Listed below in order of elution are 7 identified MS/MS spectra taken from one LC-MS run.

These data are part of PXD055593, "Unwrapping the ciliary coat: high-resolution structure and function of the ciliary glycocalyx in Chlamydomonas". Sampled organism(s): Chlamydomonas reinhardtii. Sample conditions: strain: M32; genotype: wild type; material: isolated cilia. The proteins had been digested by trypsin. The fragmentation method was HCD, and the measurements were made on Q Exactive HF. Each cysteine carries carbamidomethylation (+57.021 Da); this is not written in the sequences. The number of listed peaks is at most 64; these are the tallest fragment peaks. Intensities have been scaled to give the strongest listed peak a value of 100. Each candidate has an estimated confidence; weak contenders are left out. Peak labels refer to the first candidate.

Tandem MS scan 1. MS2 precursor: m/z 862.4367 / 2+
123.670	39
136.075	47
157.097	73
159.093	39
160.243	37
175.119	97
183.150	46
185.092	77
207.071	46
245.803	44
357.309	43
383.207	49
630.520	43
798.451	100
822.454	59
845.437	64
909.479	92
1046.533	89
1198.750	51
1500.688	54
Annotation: [(175.119, "y(1) +R"), (822.454, "y(8)"), (909.479, "y(9) +S"), (1046.533, "y(10) +H"), (185.092, "b(2) +SP"), (157.097, "a(2)")]
Assignment: SPLENHHSAASFSALR (high)
PTMs: none; Molecular formula: C74H114N24O24; Calculated mass: 1722.8438 Da

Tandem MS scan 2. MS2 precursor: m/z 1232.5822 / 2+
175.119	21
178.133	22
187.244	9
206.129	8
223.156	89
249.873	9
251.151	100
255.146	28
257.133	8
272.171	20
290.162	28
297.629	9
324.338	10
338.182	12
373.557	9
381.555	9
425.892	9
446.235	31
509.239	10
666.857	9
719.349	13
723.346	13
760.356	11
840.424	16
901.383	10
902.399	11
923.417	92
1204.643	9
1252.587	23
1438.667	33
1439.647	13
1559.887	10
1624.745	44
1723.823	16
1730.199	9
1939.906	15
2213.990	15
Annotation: [(175.119, "y(1) +R"), (272.171, "y(2) +P"), (446.235, "y(4) +SS"), (760.356, "y(8)"), (923.417, "y(9) +Y"), (1252.587, "y(12) +TID"), (1438.667, "y(13) +W"), (1624.745, "y(14) +W"), (1723.823, "y(15) +V"), (2213.990, "y(20)"), (251.151, "b(2) +HL"), (338.182, "b(3) +S"), (840.424, "b(8)"), (255.146, "y(2)-NH3"), (723.346, "b(7)-H2O"), (223.156, "a(2)")]
Assignment: HLSSTSQVWWTIDYGAGESSPR (very high)
PTMs: none; Molecular formula: C109H158N30O36; Calculated mass: 2463.1455 Da

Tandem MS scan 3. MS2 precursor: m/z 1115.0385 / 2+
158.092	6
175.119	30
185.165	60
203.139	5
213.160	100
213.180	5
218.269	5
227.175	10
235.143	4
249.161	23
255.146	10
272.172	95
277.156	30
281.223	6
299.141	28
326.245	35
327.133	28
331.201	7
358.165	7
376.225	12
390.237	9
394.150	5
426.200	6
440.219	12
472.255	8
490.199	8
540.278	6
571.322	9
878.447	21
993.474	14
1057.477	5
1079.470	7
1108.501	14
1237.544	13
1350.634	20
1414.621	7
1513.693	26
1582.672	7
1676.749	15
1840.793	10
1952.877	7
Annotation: [(175.119, "y(1) +R"), (272.172, "y(2) +P"), (472.255, "y(4) +AE"), (571.322, "y(5) +V"), (1057.477, "y(9)"), (1414.621, "y(12) +LED"), (213.160, "b(2) +VI"), (326.245, "b(3) +L"), (158.092, "y(1)-NH3"), (255.146, "y(2)-NH3"), (878.447, "y(8)-CH4SO"), (993.474, "y(9)-CH4SO"), (1108.501, "y(10)-CH4SO"), (1237.544, "y(11)-CH4SO"), (1350.634, "y(12)-CH4SO"), (1513.693, "y(13)-CH4SO"), (1676.749, "y(14)-CH4SO"), (185.165, "a(2)"), (227.175, "internal IL"), (249.161, "internal LY-CO"), (277.156, "internal LY"), (299.141, "internal YY-CO"), (327.133, "internal YY"), (390.237, "internal ILY"), (440.219, "internal LYY"), (490.199, "internal YYY")]
Assignment: VILYYYLEDDSM(ox)HVAEPR (high)
PTMs: oxidation on M12; Molecular formula: C101H149N23O32S; Calculated mass: 2228.0460 Da; Protein: RIB72 protein (CHLRE_02g091700v5, Q8LKK4)

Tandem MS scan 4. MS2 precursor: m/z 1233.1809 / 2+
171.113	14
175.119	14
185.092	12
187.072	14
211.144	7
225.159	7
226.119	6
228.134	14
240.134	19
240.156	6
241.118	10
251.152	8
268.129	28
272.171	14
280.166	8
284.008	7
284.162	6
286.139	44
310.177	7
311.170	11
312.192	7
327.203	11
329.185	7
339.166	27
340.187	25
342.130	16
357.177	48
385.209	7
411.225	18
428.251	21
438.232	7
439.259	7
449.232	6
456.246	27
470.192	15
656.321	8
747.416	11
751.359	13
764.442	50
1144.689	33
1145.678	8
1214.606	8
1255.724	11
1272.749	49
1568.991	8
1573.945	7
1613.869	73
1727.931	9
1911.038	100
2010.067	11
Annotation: [(175.119, "y(1) +R"), (764.442, "y(6)"), (1144.689, "y(10)"), (1272.749, "y(11) +Q"), (1613.869, "y(14) +PED"), (1911.038, "y(17) +PSI"), (187.072, "b(2) +EG"), (286.139, "b(3) +V"), (357.177, "b(4) +A"), (456.246, "b(5) +V"), (747.416, "y(6)-NH3"), (1255.724, "y(11)-NH3"), (268.129, "b(3)-H2O"), (339.166, "b(4)-H2O"), (438.232, "b(5)-H2O"), (329.185, "a(4)"), (428.251, "a(5)"), (171.113, "internal VA"), (185.092, "internal PS"), (211.144, "internal IP"), (226.119, "internal QP"), (228.134, "internal GVA"), (251.152, "internal IH"), (284.162, "internal VPS"), (327.203, "internal GVAV"), (340.187, "internal IPE"), (342.130, "internal PED"), (470.192, "internal PEDQ")]
Assignment: EGVAVVPSIPEDQPLAVPIHIER (high)
PTMs: none; Molecular formula: C111H181N29O34; Calculated mass: 2464.3326 Da; Protein: IQ motif and ubiquitin-like domain-containing protein (CHLRE_12g502000v5, A0A2K3D359)

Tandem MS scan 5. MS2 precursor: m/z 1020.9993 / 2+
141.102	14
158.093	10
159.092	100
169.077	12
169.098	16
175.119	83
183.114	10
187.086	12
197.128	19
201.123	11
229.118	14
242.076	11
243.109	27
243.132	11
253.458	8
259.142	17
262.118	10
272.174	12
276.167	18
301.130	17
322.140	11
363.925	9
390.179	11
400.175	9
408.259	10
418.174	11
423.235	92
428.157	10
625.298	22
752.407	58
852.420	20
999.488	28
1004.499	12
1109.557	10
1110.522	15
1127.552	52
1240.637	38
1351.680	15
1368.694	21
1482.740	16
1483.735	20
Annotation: [(175.119, "y(1) +R"), (276.167, "y(2) +T"), (423.235, "y(3) +F"), (625.298, "y(5) +SD"), (852.420, "y(7) +NL"), (999.488, "y(8) +F"), (1127.552, "y(9) +Q"), (1240.637, "y(10) +I"), (1368.694, "y(11) +Q"), (1482.740, "y(12) +N"), (229.118, "b(2) +LD"), (158.093, "y(1)-NH3"), (259.142, "y(2)-NH3"), (1110.522, "y(9)-NH3"), (1351.680, "y(11)-NH3"), (201.123, "a(2)"), (243.109, "internal NQ"), (262.118, "internal FN"), (301.130, "internal WN"), (390.179, "internal QFN"), (159.092, "imm. W"), (1483.735, "y(12)+i")]
Assignment: LDSGWNQIQFNLSDFTR (very high)
PTMs: none; Molecular formula: C91H133N25O29; Calculated mass: 2039.9701 Da; Protein: Cilia- and flagella-associated protein 20 (CFAP20, A8IU92)

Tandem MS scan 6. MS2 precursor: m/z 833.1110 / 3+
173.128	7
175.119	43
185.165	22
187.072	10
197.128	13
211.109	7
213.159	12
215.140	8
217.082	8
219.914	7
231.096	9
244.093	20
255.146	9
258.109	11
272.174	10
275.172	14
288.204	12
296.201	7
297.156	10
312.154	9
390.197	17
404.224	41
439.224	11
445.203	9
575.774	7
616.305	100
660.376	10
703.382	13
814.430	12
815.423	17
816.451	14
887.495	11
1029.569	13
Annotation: [(175.119, "y(1) +R"), (288.204, "y(2) +L"), (703.382, "y(6)"), (816.451, "y(7) +L"), (887.495, "y(8) +A"), (1029.569, "y(10) +AA"), (213.159, "b(2) +VL"), (296.201, "b(3)-H2O"), (185.165, "a(2)"), (258.109, "internal EGA")]
Assignment: VLTESQFHGLVEGAAAALTQGELR (high)
PTMs: none; Molecular formula: C109H177N31O36; Calculated mass: 2496.2973 Da; Protein: Central apparatus associated protein C1a-86 (CHLRE_02g112100v5, Q45QX3)

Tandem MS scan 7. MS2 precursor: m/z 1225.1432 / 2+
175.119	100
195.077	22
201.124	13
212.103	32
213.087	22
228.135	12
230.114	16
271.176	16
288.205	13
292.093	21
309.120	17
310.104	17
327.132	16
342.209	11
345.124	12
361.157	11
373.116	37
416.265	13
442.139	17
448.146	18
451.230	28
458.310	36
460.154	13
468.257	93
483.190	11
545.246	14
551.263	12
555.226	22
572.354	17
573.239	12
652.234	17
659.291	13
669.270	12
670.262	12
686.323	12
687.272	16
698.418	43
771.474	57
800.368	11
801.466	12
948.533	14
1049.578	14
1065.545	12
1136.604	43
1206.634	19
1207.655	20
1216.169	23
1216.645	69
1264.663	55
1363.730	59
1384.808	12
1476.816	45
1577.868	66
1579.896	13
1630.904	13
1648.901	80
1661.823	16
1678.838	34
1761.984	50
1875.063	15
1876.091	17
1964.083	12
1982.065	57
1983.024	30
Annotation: [(175.119, "y(1) +R"), (288.205, "y(2) +L"), (458.310, "y(4) +GL"), (771.474, "y(7) +IAE"), (1982.065, "y(21)"), (468.257, "b(4)"), (1065.545, "b(11)"), (1678.838, "b(18)"), (271.176, "y(2)-NH3"), (451.230, "b(4)-NH3"), (1661.823, "b(18)-NH3"), (1216.169, "p-H2O²⁺"), (1216.645, "p-NH3²⁺"), (230.114, "internal ASA")]
Assignment: RPVDGSGPLGEVLASAGDIAEGLLR (high)
PTMs: none; Molecular formula: C105H177N31O36; Calculated mass: 2448.2973 Da; Protein: Central pair complex 1 (CPC1, Q6J4H1)
Apparently also in the isolation window: NPDCSLLATLVQSTFTQGVQLR, charge 2, m/z 1224.63; its peaks: b(2) 212.103, b(3) 327.132, y(3) 416.265, y(5) 572.354, b(7) 800.368, y(8) 948.533, y(9) 1049.578, y(10) 1136.604, y(11) 1264.663, y(12) 1363.730, y(13) 1476.816, y(14) 1577.868, y(15) 1648.901, y(16) 1761.984, y(17) 1875.063